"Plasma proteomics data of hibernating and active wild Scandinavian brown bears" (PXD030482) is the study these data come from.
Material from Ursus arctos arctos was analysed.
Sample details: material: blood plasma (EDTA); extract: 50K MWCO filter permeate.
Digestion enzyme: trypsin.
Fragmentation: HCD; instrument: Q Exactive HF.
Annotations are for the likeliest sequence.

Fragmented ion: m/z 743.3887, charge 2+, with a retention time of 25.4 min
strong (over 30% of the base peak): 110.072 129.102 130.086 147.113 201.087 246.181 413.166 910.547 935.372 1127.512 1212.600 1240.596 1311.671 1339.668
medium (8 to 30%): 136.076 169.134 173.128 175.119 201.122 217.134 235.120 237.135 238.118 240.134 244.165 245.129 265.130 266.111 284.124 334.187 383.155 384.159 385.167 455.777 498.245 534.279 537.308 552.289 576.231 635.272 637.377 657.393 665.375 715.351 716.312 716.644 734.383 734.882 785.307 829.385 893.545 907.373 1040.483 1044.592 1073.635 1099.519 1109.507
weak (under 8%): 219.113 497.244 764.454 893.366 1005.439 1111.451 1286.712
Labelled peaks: 147.11 -> y1; 246.18 -> y2; 657.39 -> y6; 910.55 -> y8; 455.78 -> y8++; 537.31 -> y9++; 284.12 -> b3; 413.17 -> b4; 576.23 -> b5; 829.39 -> b7; 1040.48 -> b9; 1127.51 -> b10; 1240.60 -> b11; 1339.67 -> b12; 129.10 -> y1-H2O; 130.09 -> y1-NH3; 266.11 -> b3-H2O; 1109.51 -> b10-H2O; 1099.52 -> a10; 1212.60 -> a11; 1311.67 -> a12; 734.38 -> prec-H2O++; 734.88 -> prec-NH3++; 173.13 -> internal-SL-CO; 201.09 -> internal-AE; 201.12 -> internal-SL; 552.29 -> internal-PRPNS; 665.38 -> internal-PRPNSL; 136.08 -> imm(Y)
Likeliest peptide: [Gln->pyro-Glu]-QTAEYPRPNSLVK
Confidence: near certain, 99%
Mods: cyclisation to pyroglutamate on the N-terminus
Calculated monoisotopic mass: 1484.7623 Da
Error: +0.3 ppm
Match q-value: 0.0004